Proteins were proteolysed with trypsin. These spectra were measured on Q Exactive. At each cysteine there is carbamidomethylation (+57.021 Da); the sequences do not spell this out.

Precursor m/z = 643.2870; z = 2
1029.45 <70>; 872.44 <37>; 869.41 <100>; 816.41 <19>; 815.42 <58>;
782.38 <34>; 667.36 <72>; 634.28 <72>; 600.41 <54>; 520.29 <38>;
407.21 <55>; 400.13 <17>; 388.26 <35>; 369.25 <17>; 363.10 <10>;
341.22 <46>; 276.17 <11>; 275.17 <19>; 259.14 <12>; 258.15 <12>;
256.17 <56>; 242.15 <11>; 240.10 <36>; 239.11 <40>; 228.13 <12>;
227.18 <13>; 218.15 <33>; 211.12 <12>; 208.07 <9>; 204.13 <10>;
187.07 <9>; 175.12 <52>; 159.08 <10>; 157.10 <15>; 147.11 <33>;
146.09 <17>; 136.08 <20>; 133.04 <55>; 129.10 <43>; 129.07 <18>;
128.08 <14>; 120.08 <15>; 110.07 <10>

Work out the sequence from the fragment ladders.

Neutral precursor mass: 1284.559 Da, from m/z 643.2870 at charge 2+.

y series, read from the C-terminus, starting from water plus a proton (19.018):
y1 175.12: +156.10 = R
y2 276.17: +101.05 = T
y3 407.21: +131.04 = M
y4 520.29: +113.08 = L/I
y5 667.36: +147.07 = F
y6 782.38: +115.02 = D
y7 869.41: +87.03 = S
y8 1029.45: +160.04 = C(+57.02)
Subtracting the last y ion from MH+: 256.12 = possibly Q + Q

Partial sequence: <gap 256.12>CSDFLMTR. Leu and Ile weigh the same, so both are written L.

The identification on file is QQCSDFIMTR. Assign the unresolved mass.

256.12 Da is QQ, whose residues add up to 256.117.
The peptide's calculated mass is 1284.559 Da.

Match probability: 0.99
Fragment annotation:
ion	m/z
y7	869.41
y5	667.36
precursor-H2O++	634.28
y8	1029.45
imm(C(cam))	133.04
y3	407.21
y1	175.12
b2-H2O	239.11
y4	520.29
b2-NH3	240.10
y6	782.38
b3-NH3	400.13
imm(F)	120.08
y2-NH3	259.14
y2	276.17
CSD internal	363.10